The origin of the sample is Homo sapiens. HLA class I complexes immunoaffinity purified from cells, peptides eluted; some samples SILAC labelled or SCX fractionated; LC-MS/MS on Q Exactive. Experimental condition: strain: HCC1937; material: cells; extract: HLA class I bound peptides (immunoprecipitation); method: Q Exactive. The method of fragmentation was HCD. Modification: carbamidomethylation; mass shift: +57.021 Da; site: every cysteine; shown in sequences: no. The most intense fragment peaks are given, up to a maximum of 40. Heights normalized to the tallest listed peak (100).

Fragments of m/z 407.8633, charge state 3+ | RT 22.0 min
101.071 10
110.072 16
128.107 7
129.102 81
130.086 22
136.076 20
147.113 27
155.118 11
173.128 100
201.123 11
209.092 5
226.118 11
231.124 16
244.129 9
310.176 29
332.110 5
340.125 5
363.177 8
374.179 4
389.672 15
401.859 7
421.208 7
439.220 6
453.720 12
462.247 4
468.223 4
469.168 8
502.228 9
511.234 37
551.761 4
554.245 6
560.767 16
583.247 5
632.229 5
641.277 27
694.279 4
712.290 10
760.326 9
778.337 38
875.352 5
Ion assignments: [(173.128, "a(2)"), (129.102, "y(1)-H2O"), (778.337, "y(6)"), (511.234, "y(8)(2+)"), (310.176, "y(2)"), (641.277, "y(5)"), (147.113, "y(1)"), (130.086, "y(1)-NH3"), (136.076, "imm(Y)"), (110.072, "imm(H)"), (560.767, "y(9)(2+)"), (389.672, "y(6)(2+)"), (453.720, "y(7)(2+)"), (201.123, "b(2)"), (244.129, "internal DK"), (760.326, "y(6)-H2O"), (502.228, "y(8)-H2O(2+)"), (469.168, "internal HSDE"), (401.859, "p-H2O(3+)"), (421.208, "y(3)-H2O"), (439.220, "y(3)"), (554.245, "y(4)"), (332.110, "internal SDE"), (340.125, "internal HSD"), (551.761, "y(9)-H2O(2+)"), (468.223, "internal DKHS"), (374.179, "y(9)(3+)")]
Call: TVDKHSDEYK (almost certain, 99%)
Mods: none | Chemical formula: C52H80N14O20 | Monoisotopic mass: 1220.5673 Da | Error: +0.6 ppm | Matched intensity: 84% | Bonds covered: 9 of 9 | Protein: CCAAT/enhancer-binding protein beta (CEBPB, P17676) | Position in protein: 266-275 | Protein's organism: Homo sapiens